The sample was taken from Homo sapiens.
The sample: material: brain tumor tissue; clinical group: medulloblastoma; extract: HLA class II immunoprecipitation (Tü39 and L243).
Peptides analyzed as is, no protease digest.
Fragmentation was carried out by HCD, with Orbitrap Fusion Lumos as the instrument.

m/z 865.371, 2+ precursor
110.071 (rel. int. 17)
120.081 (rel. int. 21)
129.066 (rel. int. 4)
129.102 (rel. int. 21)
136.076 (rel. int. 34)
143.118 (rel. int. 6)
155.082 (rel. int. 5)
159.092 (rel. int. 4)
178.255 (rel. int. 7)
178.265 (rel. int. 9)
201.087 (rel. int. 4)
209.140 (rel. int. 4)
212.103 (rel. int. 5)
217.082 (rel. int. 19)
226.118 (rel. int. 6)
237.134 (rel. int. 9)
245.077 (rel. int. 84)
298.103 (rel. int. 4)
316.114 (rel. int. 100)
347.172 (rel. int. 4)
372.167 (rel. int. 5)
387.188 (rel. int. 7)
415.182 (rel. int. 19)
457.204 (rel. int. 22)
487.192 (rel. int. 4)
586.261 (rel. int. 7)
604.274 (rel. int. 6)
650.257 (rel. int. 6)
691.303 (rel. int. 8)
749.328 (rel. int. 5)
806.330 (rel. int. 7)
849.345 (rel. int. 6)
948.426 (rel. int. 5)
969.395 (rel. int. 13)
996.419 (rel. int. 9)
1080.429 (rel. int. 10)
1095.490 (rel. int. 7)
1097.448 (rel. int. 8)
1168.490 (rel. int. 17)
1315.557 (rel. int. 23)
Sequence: DEAVFAQYDSFHVDS (99%)
Modified residues: none
Calculated monoisotopic mass: 1728.7267 Da
Explained intensity: 81%
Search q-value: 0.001
Protein match: Tenascin-X (TNXB, P22105)
Protein positions: 4126-4140
Taxon: Homo sapiens
Observed mass: 1728.727 Da
Annotated peaks: b3 316.114 | b2 245.077 | imm. Y 136.076 | y11 1315.557 | y4 457.204 | imm. F 120.081 | b4 415.182 | a2 217.082 | y10 1168.490 | imm. H 110.071 | y8 969.395 | y9-NH3 1080.429 | int(HV) 237.134 | y9 1097.448 | y6 691.303 | y7 806.330 | a4 387.188 | y5-H2O 586.261 | y5 604.274 | int(SFH) 372.167 | int(HV-CO) 209.140 | b3-H2O 298.103 | int(DSFH) 487.192 | int(FAQ) 347.172 | int(EA) 201.087